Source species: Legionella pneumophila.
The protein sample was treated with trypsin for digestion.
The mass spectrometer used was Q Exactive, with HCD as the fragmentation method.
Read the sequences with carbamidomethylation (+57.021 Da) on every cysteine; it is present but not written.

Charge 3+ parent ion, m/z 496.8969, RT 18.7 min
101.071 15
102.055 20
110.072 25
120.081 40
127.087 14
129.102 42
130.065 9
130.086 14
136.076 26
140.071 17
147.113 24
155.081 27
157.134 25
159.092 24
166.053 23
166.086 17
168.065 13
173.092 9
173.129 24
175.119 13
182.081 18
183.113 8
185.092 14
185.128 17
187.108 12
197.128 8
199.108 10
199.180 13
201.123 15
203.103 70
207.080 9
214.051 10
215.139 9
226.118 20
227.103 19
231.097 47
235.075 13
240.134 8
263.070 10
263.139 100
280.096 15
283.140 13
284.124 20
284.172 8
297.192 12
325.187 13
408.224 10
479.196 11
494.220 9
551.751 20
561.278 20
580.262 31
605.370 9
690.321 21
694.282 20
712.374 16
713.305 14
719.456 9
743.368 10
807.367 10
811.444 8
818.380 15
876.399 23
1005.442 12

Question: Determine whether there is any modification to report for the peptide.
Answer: No.

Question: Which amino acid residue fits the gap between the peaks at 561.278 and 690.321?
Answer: Gap: 129.043 | Match: glutamate (E) | Residue mass: 129.043

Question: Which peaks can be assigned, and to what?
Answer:
- y1, 147.113
- y2, 284.172
- y4, 561.278
- y5, 690.321
- y6, 876.399
- y7, 1005.442
- y8++, 551.751
- y9++, 580.262
- b2, 231.097
- y1-H2O, 129.102
- y1-NH3, 130.086
- y7-H2O++, 494.220
- a2, 203.103
- internal GPE, 284.124
- internal WEY, 479.196
- imm. E, 102.055
- imm. H, 110.072
- imm. Y, 136.076
- imm. W, 159.092

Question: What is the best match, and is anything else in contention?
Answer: TEVGPEWEYNHK
Confidence: 0.99

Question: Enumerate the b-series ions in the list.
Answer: b2.

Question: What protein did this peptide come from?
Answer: LaiE (laiE, Q6BE95), residues 29 to 40 (shared; other genes: 6).

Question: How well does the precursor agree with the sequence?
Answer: The m/z should be 496.8966 in theory, so the error is +0.5 ppm.